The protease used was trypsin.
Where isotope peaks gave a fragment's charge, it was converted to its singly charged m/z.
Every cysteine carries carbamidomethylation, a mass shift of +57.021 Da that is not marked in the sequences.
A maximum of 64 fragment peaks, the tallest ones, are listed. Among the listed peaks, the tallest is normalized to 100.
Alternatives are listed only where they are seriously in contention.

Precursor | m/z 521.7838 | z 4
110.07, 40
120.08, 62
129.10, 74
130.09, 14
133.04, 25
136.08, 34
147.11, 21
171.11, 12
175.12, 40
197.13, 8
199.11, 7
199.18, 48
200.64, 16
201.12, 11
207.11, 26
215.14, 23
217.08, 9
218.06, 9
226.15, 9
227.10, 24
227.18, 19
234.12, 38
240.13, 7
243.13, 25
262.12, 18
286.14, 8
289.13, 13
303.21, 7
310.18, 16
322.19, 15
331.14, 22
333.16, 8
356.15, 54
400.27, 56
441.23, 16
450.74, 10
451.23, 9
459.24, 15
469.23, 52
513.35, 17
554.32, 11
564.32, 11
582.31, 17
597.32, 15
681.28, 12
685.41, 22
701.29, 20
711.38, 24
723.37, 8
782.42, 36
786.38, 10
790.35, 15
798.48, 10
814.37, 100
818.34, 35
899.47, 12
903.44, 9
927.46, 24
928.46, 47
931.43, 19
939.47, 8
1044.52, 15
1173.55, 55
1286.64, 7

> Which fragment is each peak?
- immonium H, 110.07
- y1, 175.12
- y3 2+, 200.64
- a2, 217.08
- int(LGD), 286.14
- y2, 303.21
- int(HLA), 322.19
- y3, 400.27
- y4, 513.35
- b6, 681.28
- y6, 685.41
- b14 2+, 786.38
- a7, 790.35
- y7, 798.48
- b7, 818.34
- a8, 903.44
- b8, 931.43
- b9, 1044.52
- b10, 1173.55
- b11, 1286.64

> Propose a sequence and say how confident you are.
DEDHLAHIIELLGDIPKR
How sure: firm, 99%

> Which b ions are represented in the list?
b6, b7, b8, b9, b10, b11 and b14.

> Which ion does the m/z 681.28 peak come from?
At m/z 681.28: b6, corresponding to the first 6 residues (DEDHLA), charge 1+.

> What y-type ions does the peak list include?
y1, y2, y3, y4, y6 and y7.

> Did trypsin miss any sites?
1 missed: after K17.